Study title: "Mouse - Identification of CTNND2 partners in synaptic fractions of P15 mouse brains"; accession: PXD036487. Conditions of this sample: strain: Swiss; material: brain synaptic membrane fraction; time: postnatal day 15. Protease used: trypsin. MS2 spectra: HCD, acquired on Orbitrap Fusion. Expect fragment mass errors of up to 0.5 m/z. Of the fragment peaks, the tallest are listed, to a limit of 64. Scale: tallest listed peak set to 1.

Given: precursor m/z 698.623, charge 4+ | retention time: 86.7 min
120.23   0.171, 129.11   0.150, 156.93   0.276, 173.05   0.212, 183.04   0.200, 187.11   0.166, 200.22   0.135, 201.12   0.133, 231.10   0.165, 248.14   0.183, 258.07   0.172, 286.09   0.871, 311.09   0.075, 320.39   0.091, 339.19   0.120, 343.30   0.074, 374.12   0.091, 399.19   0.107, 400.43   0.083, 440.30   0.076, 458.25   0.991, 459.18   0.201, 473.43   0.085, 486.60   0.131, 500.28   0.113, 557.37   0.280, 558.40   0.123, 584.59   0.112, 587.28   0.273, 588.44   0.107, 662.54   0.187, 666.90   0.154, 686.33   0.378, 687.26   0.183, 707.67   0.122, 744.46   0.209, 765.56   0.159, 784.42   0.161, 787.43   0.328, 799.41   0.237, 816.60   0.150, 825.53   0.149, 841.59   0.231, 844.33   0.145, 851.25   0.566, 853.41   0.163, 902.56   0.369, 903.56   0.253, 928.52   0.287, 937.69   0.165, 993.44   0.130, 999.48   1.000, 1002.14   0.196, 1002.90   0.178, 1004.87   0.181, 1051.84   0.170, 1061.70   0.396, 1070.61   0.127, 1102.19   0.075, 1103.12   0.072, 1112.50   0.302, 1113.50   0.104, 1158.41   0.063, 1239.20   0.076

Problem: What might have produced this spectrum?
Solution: {"SRDVEVLEGKPIYVDCFGNLVPLTK": "almost certain"}

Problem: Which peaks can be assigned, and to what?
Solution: 248.14 (y2) | 557.37 (y5) | 784.42 (y7) | 841.59 (y8) | 587.28 (b5) | 686.33 (b6) | 799.41 (b7) | 928.52 (b8) | 662.54 (b12 2+) | 851.25 (b15 2+) | 902.56 (b16 2+) | 1061.70 (b19 2+) | 129.11 (y1-H2O) | 231.10 (y2-NH3) | 343.30 (y3-H2O) | 458.25 (y4 or b4) | 120.23 (immonium F) | 558.40 (y5 isotope) | 588.44 (b5 isotope) | 687.26 (b6 isotope)

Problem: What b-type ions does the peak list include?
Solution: b5, b6, b7, b8, b12, b15, b16 and b19.

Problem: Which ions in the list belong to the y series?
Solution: y2, y5, y7 and y8.

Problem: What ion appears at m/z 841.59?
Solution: The signal at m/z 841.59 is annotated y8: the last 8 residues (GNLVPLTK), charge 1+.